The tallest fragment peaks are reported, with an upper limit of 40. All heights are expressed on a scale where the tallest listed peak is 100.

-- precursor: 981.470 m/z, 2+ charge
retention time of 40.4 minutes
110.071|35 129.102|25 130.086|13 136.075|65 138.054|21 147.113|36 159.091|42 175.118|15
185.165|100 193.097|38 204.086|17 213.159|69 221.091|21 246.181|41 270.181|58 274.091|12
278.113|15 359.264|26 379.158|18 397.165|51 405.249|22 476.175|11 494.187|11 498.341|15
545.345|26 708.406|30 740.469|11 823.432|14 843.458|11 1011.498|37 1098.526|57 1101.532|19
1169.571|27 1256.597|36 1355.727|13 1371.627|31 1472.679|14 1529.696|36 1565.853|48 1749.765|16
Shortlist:
  LVGYGTDSASGMDYWIVK 99%
PTMs: none; Formula: C89H132N20O28S; Calculated monoisotopic mass: 1960.9241 Da; Bonds covered: 15 of 17; Source protein: Dipeptidyl peptidase 1 (CTSC, P53634); Organism: Homo sapiens; Precursor neutral mass: 1960.925 Da; Order taken from the database: L1-V2, G11-M12
Identified fragments:
  129.102 y(1)-H2O
  130.086 y(1)-NH3
  136.075 imm Y
  147.113 y(1)
  159.091 imm W
  185.165 a(2)
  193.097 int. GY-CO
  213.159 b(2)
  221.091 int. GY
  246.181 y(2)
  270.181 b(3)
  278.113 int. GYG
  359.264 y(3)
  379.158 int. GYGT
  545.345 y(4)
  708.406 y(5)
  823.432 y(6)
  1011.498 y(8)
  1098.526 y(9)
  1169.571 y(10)
  1256.597 y(11)
  1371.627 y(12)
  1472.679 y(13)
  1529.696 y(14)
  1749.765 y(16)

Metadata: In terms of species, the sample is from Homo sapiens. Urine ultrafiltration separating proteins (retentate, digested) from endogenous peptides (filtrate); each fractionated into pooled fractions (3-5, 6, 7-9); LC-MS/MS on Q Exactive, duplicate injections. Recorded for this sample: material: urine; clinical group: healthy; extract: protein fraction (ultrafiltration retentate, digested); fraction: fraction 3-5; method: LC-MS/MS, Q Exactive. The data were collected using HCD fragmentation.